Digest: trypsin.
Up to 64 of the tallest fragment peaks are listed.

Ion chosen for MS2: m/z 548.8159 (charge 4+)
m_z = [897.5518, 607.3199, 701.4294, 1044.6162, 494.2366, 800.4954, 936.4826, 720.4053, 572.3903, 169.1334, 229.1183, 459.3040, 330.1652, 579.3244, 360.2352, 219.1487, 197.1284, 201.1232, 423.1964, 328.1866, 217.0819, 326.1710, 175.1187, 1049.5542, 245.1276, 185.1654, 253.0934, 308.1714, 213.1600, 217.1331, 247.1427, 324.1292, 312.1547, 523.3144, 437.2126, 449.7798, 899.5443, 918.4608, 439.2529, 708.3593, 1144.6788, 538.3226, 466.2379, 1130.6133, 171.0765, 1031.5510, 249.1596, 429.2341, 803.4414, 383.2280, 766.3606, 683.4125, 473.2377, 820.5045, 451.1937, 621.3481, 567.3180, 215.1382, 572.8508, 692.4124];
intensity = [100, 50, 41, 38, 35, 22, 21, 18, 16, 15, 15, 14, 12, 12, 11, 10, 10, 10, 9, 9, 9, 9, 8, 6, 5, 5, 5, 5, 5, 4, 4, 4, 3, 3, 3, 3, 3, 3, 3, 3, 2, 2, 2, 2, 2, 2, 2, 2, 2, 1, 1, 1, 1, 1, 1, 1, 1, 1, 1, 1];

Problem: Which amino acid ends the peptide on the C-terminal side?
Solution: R, arginine.

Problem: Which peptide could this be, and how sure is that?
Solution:
- AVHDAILTDLVFPVEIVGKR	0.99

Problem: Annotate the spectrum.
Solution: 175.12: y_1 | 360.24: y_3 | 459.30: y_4 | 572.39: y_5 | 701.43: y_6 | 800.50: y_7 | 897.55: y_8 | 1044.62: y_9 | 308.17: b_3 | 423.20: b_4 | 494.24: b_5 | 607.32: b_6 | 720.41: b_7 | 936.48: b_9 | 1049.55: b_10 | 683.41: y_6-H2O | 803.44: b_8-H2O | 918.46: b_9-H2O | 1031.55: b_10-H2O | 1130.61: b_11-H2O | 466.24: a_5 | 579.32: a_6 | 692.41: a_7 | 169.13: int PV-CO | 185.17: int LV-CO | 197.13: int PV | 201.12: int DL-CO | 213.16: int LV | 215.14: int LT | 217.08: int TD | 217.13: int FP-CO | 219.15: int VF-CO | 229.12: int DL | 245.13: int FP | 247.14: int VF | 253.09: int HD | 312.15: int LTD-H2O | 324.13: int HDA | 326.17: int PVE | 328.19: int DLV | 330.17: int LTD | 429.23: int TDLV | 437.21: int HDAI | 439.25: int PVEI | 473.24: int FPVE | 538.32: int PVEIV

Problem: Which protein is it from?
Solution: 40S ribosomal protein S7 (SMACR_06672, A0A8S8ZP33), residues 130 to 149.

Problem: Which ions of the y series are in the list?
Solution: y1, y3, y4, y5, y6, y7, y8 and y9.

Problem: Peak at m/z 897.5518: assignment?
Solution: At m/z 897.5518: y_8, corresponding to the last 8 residues (PVEIVGKR), charge 1+.